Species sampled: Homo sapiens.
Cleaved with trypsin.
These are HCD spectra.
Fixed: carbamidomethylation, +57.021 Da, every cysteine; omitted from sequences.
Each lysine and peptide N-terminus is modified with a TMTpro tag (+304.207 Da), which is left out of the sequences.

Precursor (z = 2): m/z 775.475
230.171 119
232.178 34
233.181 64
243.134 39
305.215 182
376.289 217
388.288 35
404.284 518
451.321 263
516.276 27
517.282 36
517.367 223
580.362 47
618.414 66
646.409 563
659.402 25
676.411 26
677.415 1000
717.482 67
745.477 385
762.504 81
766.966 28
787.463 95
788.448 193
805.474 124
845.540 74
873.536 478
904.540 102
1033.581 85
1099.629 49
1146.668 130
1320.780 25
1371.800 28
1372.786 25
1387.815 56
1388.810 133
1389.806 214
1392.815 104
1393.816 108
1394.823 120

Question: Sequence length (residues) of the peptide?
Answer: Length: 8 residues.

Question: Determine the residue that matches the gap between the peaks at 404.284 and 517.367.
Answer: The gap is 113.083, which matches leucine or isoleucine (L/I), residue mass 113.084.

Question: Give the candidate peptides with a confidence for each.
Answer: VLEVQPEK, confident, 99%

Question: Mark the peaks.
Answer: 677.415 is y3 | 646.409 is b3 | 404.284 is b1 | 873.536 is b5 | 745.477 is b4 | 451.321 is y1 | 517.367 is b2 | 376.289 is a1 | 788.448 is y4-17 | 305.215 is cleaved tag | 1146.668 is y7 | 805.474 is y4 | 904.540 is y5 | 787.463 is y4-18 | 1033.581 is y6 | 845.540 is a5 | 717.482 is a4 | 618.414 is a3 | 1099.629 is b7 | 580.362 is y2 | 243.134 is int. LE | 766.966 is prec-17(2+) | 659.402 is y3-18

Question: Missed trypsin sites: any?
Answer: Missed cleavages: none.

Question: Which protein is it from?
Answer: Pumilio homolog 3 (PUM3, Q15397), residues 294 to 301.

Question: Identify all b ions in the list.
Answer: b1, b2, b3, b4, b5 and b7.